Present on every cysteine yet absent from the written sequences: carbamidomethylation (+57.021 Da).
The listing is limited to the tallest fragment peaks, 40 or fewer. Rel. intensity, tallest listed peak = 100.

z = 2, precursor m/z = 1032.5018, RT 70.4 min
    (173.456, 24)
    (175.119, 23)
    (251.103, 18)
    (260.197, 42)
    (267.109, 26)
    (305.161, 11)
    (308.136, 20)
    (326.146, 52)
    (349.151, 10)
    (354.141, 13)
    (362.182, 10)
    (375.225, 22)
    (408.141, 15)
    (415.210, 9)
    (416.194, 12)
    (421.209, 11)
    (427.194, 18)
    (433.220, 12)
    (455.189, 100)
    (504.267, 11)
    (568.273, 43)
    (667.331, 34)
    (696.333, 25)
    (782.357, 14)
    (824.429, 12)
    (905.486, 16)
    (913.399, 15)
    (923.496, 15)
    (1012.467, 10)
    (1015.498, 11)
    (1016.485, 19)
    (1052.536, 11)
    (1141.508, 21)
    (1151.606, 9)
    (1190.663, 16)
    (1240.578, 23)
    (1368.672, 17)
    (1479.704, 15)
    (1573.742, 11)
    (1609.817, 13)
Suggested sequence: TSHEIQKVEVMDYEDLK (99%)
Chemical formula: C89H142N22O32S
Mass error: +0.4 ppm
Share of listed intensity explained: 76%
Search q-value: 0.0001
Neutral mass: 2062.989 Da
Order not shown by the fragments: T1-H3, L16-K17
Fragment matches:
260.20	y2
267.11	int HE
308.14	b3-H2O
326.15	b3
354.14	int SHE
375.23	y3
408.14	int DYE
427.19	a4
455.19	b4
504.27	y4
568.27	b5
667.33	y5
696.33	b6
782.36	y6
824.43	b7
905.49	b8-H2O
913.40	y7
923.50	b8
1012.47	y8
1052.54	b9
1141.51	y9
1151.61	b10
1240.58	y10
1368.67	y11
1479.70	y12-NH3
1609.82	y13

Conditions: Sample origin: Fusobacterium nucleatum subsp. nucleatum ATCC 23726. Experimental condition: strain: ATCC 23726; material: cells; genome: NZ_CP028109.1. The peptides come from proteins digested with trypsin. Tandem mass spectra were obtained on Orbitrap Fusion by means of HCD fragmentation.